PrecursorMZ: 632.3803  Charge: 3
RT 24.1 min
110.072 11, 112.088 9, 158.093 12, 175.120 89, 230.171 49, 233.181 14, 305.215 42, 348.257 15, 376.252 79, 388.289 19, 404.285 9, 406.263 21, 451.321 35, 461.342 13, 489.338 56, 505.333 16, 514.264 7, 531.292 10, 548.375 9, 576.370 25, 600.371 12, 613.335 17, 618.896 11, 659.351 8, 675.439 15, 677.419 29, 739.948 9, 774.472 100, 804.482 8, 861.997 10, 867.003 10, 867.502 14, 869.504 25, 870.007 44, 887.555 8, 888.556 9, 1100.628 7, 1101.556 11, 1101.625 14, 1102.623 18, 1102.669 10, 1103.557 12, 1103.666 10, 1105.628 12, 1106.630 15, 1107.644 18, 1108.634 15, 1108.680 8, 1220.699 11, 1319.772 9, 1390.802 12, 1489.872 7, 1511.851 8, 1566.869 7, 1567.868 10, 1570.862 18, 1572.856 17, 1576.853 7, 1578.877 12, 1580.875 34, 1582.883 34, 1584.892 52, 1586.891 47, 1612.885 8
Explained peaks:
175.120 y1
305.215 cleaved tag
576.370 b3
406.263 b1
505.333 b2
675.439 b4
1390.802 y9
158.093 y1-NH3
618.896 b6++
1220.699 y7
531.292 y4
112.088 imm. R-NH3
739.948 b8++
1319.772 y8
548.375 a3
659.351 y5
804.482 b5
514.264 y4-NH3
1489.872 y10
Best match: [TMTpro]-TVAVEK[TMTpro]QNLER (0.99)
Modified residues: a TMTpro tag on the N-terminus and a TMTpro tag on K6; Calculated monoisotopic mass: 1894.1133 Da; Error: +3.0 ppm; Explained intensity: 25%; Backbone bonds with an ion: 9 of 10; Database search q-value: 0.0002; Species: Mus musculus; Measured neutral mass: 1894.119 Da; Order not fixed by the main ion series: L9-E10

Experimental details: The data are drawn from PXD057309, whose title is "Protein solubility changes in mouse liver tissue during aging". The sample analysed here came from Mus musculus. Recorded for this sample: run type: fraction series; material: liver; fraction: 40. The digest was prepared with trypsin. Tandem mass spectra were obtained on Orbitrap Exploris 480 by means of HCD fragmentation.